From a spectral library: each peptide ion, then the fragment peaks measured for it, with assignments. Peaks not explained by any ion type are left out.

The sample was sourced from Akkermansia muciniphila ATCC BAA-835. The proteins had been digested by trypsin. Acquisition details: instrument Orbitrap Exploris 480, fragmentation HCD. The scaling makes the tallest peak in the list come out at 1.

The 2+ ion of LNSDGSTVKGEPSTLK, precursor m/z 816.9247
129.102=0.32 <y1-18>
130.087=0.14 <y1-17>
147.113=0.38 <y1>
200.139=0.08 <a2>
202.082=0.06 <int(NS)>
211.108=0.11 <b2-17>
228.134=0.39 <b2>
242.186=0.05 <y2-18>
260.197=0.28 <y2>
315.166=0.11 <b3>
317.109=0.04 <int(NSD)>
361.244=0.13 <y3>
374.131=0.04 <int(NSDG)>
399.224=0.05 <int(PSTL)>
430.192=0.07 <b4>
448.279=0.06 <y4>
487.214=0.04 <b5>
527.320=0.04 <y5-18>
530.310=0.04 <y10^2+>
545.330=1.00 <y5>
602.333=0.49 <y12^2+>
657.289=0.07 <b7-18>
658.276=0.04 <b7-17>
659.847=0.10 <y13^2+>
674.373=0.08 <y6>
694.361=0.08 <y14-18^2+>
703.362=0.53 <y14^2+>
713.385=0.12 <y7-18>
731.394=0.74 <y7>
751.378=0.05 <y15-18^2+>
751.874=0.10 <y15-17^2+>
756.357=0.09 <b8-18>
757.345=0.12 <b8-17>
760.384=0.43 <y15^2+>
774.360=0.11 <b8>
807.921=0.33 <prec-18^2+>
808.420=0.59 <prec-17^2+>
859.488=0.61 <y8>
902.459=0.04 <b9>
958.562=0.28 <y9>
1059.608=0.24 <y10>
1070.511=0.04 <b11-18>
1071.519=0.05 <b11-18 M+1>
1088.520=0.42 <b11>
1146.638=0.13 <y11>
1203.662=0.21 <y12>
1204.656=0.22 <y12 M+1>
1318.677=0.12 <y13>
1355.654=0.06 <b14-18>
1356.666=0.06 <b14-18 M+1>
1373.642=0.09 <b14>
1374.648=0.10 <b14 M+1>
1405.720=0.24 <y14>
Estimated probability: 99%

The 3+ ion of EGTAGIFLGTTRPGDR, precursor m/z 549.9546
102.055=0.12 <a1>
120.081=0.73 <immonium F>
159.077=0.07 <a2>
169.061=0.05 <b2-18>
175.119=0.27 <y1>
270.107=0.11 <b3-18>
341.147=0.07 <b4-18>
398.165=0.16 <b5-18>
430.222=0.13 <y8^2+>
444.219=0.06 <y4>
486.764=0.18 <y9^2+>
560.299=0.86 <y10^2+>
616.841=0.29 <y11^2+>
645.351=1.00 <y12^2+>
680.870=0.35 <y13^2+>
731.399=0.10 <y14^2+>
759.906=0.10 <y15^2+>
Estimated probability: 99%